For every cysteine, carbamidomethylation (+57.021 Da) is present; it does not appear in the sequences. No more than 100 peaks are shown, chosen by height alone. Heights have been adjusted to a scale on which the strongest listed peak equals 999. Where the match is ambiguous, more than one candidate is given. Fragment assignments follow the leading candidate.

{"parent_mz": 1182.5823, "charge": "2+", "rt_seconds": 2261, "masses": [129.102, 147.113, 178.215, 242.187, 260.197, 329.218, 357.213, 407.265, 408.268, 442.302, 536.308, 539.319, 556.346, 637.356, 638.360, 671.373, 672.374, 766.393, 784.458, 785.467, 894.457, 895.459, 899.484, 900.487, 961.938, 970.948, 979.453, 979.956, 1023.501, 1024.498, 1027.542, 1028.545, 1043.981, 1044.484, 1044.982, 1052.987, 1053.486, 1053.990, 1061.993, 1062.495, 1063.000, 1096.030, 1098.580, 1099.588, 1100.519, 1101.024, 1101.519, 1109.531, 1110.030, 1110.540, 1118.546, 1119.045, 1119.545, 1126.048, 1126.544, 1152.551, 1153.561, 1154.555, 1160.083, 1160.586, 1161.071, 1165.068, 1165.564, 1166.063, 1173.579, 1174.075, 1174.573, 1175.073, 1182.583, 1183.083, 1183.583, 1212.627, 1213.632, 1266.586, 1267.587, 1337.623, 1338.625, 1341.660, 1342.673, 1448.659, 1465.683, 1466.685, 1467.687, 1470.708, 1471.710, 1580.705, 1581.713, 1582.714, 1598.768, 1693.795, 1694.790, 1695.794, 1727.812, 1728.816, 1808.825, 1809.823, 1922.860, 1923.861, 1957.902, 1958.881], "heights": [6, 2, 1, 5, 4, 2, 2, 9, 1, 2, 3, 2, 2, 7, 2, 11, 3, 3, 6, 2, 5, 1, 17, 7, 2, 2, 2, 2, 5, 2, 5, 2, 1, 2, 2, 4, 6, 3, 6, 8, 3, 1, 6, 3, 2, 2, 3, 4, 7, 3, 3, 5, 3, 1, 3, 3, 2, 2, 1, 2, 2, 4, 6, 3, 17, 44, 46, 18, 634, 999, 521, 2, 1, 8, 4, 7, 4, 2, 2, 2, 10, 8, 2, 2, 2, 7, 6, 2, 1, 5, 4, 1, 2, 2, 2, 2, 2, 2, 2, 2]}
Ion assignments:
1183.083	precursor++ M+1
1182.583	precursor++
1183.583	precursor++ M+2
1174.573	precursor-NH3++ M+1
1174.075	precursor-NH3++
1175.073	precursor-NH3++ M+2
1173.579	precursor-H2O++
899.484	b8
671.373	b6
1465.683	y12
407.265	y3
1062.495	y18++ M+1
1466.685	y12 M+1
1266.586	y10
1337.623	y11
637.356	y5
900.487	b8 M+1
1580.705	y13
1110.030	b19++ M+1
784.458	b7
1061.993	y18++
1581.713	y13 M+1
1053.486	b18++ M+1
129.102	y1-H2O
1098.580	b10
242.187	b2
1693.795	y14
1027.542	b9
894.457	y7
1023.501	y8
1338.625	y11 M+1
1052.987	b18++
1694.790	y14 M+1
1267.587	y10 M+1
260.197	y2
1109.531	b19++
536.308	y4
1053.990	b18++ M+2
1152.551	y9
672.374	b6 M+1
1101.519	b19-H2O++ M+2
1099.588	b10 M+1
1110.540	b19++ M+2
1063.000	y18++ M+2
1126.544	y19++ M+1
766.393	y6
1727.812	b15
556.346	b5
1341.660	b12
1808.825	y15
1044.484	b18-NH3++
329.218	b3
1922.860	y16
147.113	y1
970.948	b17-NH3++
979.956	b17++ M+1
1153.561	y9 M+1
1470.708	b13
1923.861	y16 M+1
1212.627	b11
442.302	b4
638.360	y5 M+1
1342.673	b12 M+1
1024.498	y8 M+1
1809.823	y15 M+1
1471.710	b13 M+1
1028.545	b9 M+1
979.453	b17++
1448.659	y12-NH3
1044.982	b18-NH3++ M+1
1101.024	b19-H2O++ M+1
1100.519	b19-H2O++
785.467	b7 M+1
1582.714	y13 M+2
1957.902	b17
1154.555	y9 M+2
1467.687	y12 M+2
1728.816	b15 M+1
539.319	b5-NH3
961.938	y16++
1043.981	b18-H2O++
1126.048	y19++
895.459	y7 M+1
408.268	y3 M+1
1598.768	b14
1695.794	y14 M+2
1213.632	b11 M+1
First choice: LKSLNDLDQANEEQETEFLK
Estimated confidence: very strong, 99%
Close rivals: none in contention
Modifications: none
Monoisotopic mass: 2363.1492 Da
Mass error: +0.3 ppm
Matched intensity: 99%
Precursor neutral mass: 2363.150 Da
Stretches of unproven order: none

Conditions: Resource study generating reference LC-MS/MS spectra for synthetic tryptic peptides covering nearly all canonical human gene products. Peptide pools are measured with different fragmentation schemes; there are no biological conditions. Recorded for this sample: run type: standard. For these spectra the fragmentation method was HCD. Material: synthetic peptides.